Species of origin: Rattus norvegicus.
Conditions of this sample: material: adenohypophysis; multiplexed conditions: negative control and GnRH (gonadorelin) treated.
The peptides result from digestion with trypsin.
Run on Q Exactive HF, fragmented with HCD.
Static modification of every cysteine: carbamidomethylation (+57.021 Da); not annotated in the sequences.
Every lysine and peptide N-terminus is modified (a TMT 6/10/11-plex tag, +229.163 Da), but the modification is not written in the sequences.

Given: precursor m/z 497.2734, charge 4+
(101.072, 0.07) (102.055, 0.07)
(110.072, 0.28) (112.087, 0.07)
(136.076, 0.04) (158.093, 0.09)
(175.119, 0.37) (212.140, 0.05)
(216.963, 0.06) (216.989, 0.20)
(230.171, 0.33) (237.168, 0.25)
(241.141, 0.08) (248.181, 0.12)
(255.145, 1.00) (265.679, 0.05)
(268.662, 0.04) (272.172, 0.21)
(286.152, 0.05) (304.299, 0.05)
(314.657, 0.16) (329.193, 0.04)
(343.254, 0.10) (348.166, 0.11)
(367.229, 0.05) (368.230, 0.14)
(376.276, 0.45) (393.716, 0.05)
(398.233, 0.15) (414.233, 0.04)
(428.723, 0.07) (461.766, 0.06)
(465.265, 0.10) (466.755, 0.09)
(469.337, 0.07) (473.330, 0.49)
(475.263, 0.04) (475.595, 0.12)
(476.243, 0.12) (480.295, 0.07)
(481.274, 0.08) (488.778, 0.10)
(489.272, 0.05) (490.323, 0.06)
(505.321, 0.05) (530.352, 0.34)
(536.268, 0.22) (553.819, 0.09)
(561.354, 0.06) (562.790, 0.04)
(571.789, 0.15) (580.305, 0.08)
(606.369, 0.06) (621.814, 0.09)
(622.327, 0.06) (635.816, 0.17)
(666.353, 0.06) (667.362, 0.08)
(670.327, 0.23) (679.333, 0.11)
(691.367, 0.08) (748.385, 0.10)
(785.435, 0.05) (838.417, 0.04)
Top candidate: RPSQEEDAQSVGPK, 99%
PTMs: only the fixed ones
Chemical formula: C78[13C]8H142N22[15N]2O29
Precursor error: +3.1 ppm
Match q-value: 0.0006
Protein's organism: Rattus norvegicus
Neutral mass: 1985.064 Da
Order taken from the database: R1-E5, E6-D7
Ions assigned: 376.276: y1, 473.330: y2, 237.168: y2(2+), 530.352: y3, 265.679: y3(2+), 414.233: b5(2+), 536.268: b7(2+), 571.789: b8(2+), 635.816: b9(2+), 679.333: b10(2+), 670.327: b10-H2O(2+), 101.072: imm Q, 102.055: imm E, 112.087: imm R-NH3, 230.171: cleaved tag